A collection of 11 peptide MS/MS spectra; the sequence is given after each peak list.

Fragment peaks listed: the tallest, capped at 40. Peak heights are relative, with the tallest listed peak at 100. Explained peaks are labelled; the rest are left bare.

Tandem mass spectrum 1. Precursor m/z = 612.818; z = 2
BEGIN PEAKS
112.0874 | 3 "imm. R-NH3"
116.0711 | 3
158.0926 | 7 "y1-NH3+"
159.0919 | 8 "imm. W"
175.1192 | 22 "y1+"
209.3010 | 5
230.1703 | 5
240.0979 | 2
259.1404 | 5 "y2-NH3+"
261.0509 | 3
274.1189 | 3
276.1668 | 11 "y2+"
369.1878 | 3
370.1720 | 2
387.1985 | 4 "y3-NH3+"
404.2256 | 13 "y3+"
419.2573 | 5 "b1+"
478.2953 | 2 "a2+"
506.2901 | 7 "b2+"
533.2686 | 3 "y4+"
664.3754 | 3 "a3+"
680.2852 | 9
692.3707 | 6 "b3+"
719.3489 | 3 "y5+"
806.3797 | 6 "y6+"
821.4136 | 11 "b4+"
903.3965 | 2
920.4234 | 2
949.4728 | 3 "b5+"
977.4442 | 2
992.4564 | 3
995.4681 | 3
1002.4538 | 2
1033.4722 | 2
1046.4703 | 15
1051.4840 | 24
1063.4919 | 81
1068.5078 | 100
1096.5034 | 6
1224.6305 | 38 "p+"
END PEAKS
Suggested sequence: (+304.21)-NSWEQTR (prob. 99%)
Modifications: a TMTpro tag on the N-terminus | Monoisotopic mass: 1223.6219 Da | Bond coverage: 6 of 6 | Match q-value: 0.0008 | Protein match: Nebulin-related-anchoring protein (NRAP, Q86VF7) | Species: Homo sapiens | Measured neutral mass: 1223.621 Da

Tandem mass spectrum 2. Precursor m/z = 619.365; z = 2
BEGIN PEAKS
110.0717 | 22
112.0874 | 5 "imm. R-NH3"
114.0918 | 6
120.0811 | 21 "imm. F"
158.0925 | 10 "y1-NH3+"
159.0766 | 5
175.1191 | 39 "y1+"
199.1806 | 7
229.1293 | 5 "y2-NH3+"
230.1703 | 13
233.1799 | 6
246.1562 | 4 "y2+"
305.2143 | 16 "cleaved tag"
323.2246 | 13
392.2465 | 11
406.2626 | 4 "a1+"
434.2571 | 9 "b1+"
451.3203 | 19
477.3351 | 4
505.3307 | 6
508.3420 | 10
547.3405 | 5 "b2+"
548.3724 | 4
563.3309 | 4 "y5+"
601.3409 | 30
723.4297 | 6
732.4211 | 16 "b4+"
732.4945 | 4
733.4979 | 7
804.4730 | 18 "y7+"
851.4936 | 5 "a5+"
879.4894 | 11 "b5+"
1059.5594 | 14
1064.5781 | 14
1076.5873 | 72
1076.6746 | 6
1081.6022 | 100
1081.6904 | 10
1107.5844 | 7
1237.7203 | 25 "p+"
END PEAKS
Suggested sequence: (+304.21)-ELQGFIAR (prob. 99%)
Modifications: a TMTpro tag on the N-terminus | Monoisotopic mass: 1236.7151 Da | Bond coverage: 7 of 7 | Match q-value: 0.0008 | Protein match: Conserved oligomeric Golgi complex subunit 5 (COG5, Q9UP83) | Species: Homo sapiens | Measured neutral mass: 1236.715 Da

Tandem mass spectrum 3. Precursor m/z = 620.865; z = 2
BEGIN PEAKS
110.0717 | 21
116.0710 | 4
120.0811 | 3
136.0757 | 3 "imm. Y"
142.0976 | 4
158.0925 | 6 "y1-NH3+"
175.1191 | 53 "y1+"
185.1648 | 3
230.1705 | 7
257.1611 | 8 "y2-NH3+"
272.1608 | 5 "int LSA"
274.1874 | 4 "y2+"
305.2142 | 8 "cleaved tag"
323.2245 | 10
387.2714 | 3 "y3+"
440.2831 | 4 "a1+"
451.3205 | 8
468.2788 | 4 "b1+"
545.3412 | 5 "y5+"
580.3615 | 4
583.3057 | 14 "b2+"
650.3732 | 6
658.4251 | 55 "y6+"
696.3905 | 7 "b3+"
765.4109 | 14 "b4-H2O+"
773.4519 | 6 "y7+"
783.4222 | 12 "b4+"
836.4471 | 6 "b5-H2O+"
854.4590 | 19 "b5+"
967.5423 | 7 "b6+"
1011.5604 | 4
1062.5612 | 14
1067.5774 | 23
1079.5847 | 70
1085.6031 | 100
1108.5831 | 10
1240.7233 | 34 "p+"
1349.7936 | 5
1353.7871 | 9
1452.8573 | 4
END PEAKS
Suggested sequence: (+304.21)-YDLSALVR (prob. 99%)
Modifications: a TMTpro tag on the N-terminus | Monoisotopic mass: 1239.7148 Da | Bond coverage: 7 of 7 | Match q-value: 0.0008 | Protein match: Cation-independent mannose-6-phosphate receptor (IGF2R, P11717) | Species: Homo sapiens | Measured neutral mass: 1239.715 Da

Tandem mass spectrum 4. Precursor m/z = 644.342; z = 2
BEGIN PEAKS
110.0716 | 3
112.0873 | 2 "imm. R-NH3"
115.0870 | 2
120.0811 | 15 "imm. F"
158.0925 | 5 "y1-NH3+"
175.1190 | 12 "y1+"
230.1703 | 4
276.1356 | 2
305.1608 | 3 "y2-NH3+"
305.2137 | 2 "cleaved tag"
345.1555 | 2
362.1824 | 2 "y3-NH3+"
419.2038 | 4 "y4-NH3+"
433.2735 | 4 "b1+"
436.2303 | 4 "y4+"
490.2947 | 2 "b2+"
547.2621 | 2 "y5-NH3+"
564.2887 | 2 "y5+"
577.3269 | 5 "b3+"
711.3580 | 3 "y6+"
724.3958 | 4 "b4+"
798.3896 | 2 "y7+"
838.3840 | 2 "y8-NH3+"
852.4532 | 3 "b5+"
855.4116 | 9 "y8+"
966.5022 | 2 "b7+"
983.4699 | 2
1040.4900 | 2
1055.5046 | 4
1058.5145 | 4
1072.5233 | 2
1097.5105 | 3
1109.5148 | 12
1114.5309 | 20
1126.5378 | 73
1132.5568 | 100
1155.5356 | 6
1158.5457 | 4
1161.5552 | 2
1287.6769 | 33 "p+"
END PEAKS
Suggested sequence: (+304.21)-QGSFQGGFR (prob. 99%)
Modifications: a TMTpro tag on the N-terminus | Monoisotopic mass: 1286.6692 Da | Bond coverage: 7 of 8 | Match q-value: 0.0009 | Measured neutral mass: 1286.669 Da

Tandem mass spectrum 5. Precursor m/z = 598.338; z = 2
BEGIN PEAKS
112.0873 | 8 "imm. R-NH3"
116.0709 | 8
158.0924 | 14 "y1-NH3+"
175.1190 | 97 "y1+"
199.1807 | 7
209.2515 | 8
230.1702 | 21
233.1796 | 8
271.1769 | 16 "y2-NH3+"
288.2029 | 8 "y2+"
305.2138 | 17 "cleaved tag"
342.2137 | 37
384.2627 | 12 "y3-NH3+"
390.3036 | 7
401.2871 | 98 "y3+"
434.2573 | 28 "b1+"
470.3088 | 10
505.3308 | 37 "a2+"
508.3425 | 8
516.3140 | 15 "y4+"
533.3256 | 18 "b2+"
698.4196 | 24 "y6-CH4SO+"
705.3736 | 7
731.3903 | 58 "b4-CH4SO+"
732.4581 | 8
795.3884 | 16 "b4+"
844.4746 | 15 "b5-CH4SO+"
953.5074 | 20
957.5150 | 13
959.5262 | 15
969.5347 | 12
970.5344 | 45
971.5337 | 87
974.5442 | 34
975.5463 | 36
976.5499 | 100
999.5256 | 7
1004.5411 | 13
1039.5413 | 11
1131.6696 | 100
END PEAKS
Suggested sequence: (+304.21)-EVM(+15.99)DLLR (prob. 99%)
Modifications: a TMTpro tag on the N-terminus and oxidation on M3 | Monoisotopic mass: 1194.6603 Da | Bond coverage: 6 of 6 | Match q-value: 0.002 | Protein match: Laminin subunit gamma-1 (LAMC1, P11047) | Species: Homo sapiens | Measured neutral mass: 1194.661 Da

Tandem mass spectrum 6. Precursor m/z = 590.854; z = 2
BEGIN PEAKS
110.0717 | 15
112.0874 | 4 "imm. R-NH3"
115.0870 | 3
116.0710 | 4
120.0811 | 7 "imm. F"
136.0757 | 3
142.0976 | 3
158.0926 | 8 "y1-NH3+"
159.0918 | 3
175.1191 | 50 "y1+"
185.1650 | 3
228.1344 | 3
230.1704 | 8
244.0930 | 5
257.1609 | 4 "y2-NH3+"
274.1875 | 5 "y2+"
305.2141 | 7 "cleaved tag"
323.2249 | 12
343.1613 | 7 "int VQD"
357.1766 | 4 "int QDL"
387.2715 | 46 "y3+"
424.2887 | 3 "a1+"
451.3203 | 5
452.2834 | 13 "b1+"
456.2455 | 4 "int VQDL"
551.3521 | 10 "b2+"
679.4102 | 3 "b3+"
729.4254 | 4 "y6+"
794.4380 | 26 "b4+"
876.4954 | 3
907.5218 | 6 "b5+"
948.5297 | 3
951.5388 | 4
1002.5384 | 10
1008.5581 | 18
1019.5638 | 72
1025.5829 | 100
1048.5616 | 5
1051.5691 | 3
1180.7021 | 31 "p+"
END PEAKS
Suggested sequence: (+304.21)-FVQDLVR (prob. 99%)
Modifications: a TMTpro tag on the N-terminus | Monoisotopic mass: 1179.6936 Da | Bond coverage: 6 of 6 | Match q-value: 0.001 | Protein match: Death-associated protein kinase 3 (DAPK3, O43293) | Species: Homo sapiens | Measured neutral mass: 1179.693 Da

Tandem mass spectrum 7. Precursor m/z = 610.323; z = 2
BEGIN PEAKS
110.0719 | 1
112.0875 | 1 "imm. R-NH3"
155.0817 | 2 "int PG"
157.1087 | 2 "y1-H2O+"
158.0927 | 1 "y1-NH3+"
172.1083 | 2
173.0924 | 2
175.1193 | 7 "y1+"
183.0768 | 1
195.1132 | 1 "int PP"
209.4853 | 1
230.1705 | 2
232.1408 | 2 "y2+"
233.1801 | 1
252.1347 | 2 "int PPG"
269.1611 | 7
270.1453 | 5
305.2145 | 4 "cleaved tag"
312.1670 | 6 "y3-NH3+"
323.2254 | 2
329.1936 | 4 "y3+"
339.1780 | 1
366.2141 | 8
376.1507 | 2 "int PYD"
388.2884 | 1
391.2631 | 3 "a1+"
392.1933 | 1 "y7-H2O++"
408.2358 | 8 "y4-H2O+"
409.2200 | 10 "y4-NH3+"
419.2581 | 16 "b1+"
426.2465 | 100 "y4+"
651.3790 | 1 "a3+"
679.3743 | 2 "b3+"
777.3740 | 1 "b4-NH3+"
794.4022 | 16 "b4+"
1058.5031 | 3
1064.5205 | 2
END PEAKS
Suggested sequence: (+304.21)-NPYDPPGR (prob. 99%)
Modifications: a TMTpro tag on the N-terminus | Monoisotopic mass: 1218.6318 Da | Bond coverage: 6 of 7 | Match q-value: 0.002 | Protein match: Titin (TTN, Q8WZ42) | Species: Homo sapiens | Measured neutral mass: 1218.631 Da

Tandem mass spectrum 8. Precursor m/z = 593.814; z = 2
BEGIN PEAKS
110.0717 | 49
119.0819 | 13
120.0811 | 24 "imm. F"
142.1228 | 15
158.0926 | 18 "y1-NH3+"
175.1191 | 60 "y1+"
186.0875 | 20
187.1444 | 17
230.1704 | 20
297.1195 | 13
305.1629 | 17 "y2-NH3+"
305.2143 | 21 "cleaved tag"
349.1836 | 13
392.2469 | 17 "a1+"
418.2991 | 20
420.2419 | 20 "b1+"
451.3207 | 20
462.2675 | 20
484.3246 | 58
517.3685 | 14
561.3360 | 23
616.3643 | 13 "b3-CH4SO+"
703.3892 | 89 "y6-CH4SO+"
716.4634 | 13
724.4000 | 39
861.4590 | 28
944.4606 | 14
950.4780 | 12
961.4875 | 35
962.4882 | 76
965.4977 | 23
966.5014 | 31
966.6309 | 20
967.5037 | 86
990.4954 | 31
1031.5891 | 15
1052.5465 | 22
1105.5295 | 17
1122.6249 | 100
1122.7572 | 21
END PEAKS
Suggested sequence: (+304.21)-DM(+15.99)LANFR (prob. 90%)
Modifications: a TMTpro tag on the N-terminus and oxidation on M2 | Monoisotopic mass: 1185.6137 Da | Bond coverage: 2 of 6 | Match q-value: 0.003 | Protein match: Desmoplakin (DSP, P15924) | Species: Homo sapiens | Measured neutral mass: 1185.613 Da

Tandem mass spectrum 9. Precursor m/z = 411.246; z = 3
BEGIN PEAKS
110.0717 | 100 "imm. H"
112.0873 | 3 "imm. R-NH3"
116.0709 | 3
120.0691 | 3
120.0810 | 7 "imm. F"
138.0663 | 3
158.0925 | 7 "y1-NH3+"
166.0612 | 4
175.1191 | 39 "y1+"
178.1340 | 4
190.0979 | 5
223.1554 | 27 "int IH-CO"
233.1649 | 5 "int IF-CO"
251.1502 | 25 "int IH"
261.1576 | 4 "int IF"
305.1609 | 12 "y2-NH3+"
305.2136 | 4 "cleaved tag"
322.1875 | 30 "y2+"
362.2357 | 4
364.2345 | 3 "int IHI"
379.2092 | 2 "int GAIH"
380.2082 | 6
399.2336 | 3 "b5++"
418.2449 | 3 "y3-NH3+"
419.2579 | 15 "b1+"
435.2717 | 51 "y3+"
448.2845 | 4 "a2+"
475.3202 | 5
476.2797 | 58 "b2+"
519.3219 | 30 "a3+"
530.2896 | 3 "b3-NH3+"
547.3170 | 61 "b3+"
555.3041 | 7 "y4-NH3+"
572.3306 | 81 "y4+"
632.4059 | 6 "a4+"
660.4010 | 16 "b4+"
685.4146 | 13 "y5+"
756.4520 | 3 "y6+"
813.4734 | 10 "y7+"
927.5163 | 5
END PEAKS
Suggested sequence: (+304.21)-NGAIHIFR (prob. 99%)
Modifications: a TMTpro tag on the N-terminus | Monoisotopic mass: 1230.7158 Da | Bond coverage: 7 of 7 | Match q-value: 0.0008 | Protein match: Periostin (POSTN, Q15063) | Species: Homo sapiens | Measured neutral mass: 1230.716 Da

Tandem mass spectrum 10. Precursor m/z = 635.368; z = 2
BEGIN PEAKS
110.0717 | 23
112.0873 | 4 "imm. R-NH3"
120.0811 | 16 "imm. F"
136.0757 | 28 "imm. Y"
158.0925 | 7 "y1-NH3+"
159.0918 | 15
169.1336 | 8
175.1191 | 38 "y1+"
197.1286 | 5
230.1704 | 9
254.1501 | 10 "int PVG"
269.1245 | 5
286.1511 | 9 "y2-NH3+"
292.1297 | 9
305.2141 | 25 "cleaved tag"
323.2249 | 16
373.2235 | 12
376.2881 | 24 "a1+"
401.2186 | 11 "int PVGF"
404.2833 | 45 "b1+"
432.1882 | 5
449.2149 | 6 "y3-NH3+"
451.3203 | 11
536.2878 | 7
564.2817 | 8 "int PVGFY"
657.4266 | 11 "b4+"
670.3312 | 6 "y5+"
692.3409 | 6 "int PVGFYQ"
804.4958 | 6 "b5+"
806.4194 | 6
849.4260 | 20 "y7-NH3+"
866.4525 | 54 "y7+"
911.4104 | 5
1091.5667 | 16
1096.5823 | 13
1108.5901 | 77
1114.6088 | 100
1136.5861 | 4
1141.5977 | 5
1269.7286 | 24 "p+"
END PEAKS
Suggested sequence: (+304.21)-VPVGFYQR (prob. 99%)
Modifications: a TMTpro tag on the N-terminus | Monoisotopic mass: 1268.7202 Da | Bond coverage: 5 of 7 | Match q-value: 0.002 | Protein match: Phosphorylase b kinase regulatory subunit alpha, liver isoform (PHKA2, P46019) | Species: Homo sapiens | Measured neutral mass: 1268.721 Da

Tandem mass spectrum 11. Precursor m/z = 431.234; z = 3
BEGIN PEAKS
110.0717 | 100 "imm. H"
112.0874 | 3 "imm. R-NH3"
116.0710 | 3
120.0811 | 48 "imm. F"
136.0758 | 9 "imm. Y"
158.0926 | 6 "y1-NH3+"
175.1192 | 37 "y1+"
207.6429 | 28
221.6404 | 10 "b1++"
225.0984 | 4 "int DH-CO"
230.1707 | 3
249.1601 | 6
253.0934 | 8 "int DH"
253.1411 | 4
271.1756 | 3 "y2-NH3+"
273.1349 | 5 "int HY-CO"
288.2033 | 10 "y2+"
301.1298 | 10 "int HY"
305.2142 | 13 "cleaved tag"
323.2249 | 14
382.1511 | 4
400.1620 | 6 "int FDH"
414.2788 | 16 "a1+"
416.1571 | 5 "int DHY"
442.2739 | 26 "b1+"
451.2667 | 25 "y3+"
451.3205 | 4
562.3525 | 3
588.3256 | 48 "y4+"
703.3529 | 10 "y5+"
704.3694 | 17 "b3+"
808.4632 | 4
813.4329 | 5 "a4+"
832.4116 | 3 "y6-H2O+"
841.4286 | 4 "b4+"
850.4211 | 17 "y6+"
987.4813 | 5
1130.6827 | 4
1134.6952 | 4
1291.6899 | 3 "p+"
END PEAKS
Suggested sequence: (+304.21)-HFDHYIR (prob. 99%)
Modifications: a TMTpro tag on the N-terminus | Monoisotopic mass: 1290.6794 Da | Bond coverage: 6 of 6 | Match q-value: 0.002 | Protein match: Kynurenine--oxoglutarate transaminase 1 (KYAT1, Q16773) | Species: Homo sapiens | Measured neutral mass: 1290.680 Da

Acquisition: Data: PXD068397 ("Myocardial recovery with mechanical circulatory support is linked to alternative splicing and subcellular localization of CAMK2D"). Species: Homo sapiens. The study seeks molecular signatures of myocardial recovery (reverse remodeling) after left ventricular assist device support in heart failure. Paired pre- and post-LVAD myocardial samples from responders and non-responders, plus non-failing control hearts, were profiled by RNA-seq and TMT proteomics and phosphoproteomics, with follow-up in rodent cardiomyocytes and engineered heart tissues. Heart tissue reduced/alkylated (TCEP, chloroacetamide), SP3 Lys-C/trypsin digestion, TiO2 then Fe-NTA phosphopeptide enrichment, TMTpro labelling, high-pH reversed-phase fractionation into 12 fractions, nanoLC C18 on Q Exactive HF-X, DDA top15 HCD. The proteins underwent trypsin digestion. For these measurements the instrument was Q Exactive HF-X. Note that fragments of known charge are reported as if singly charged.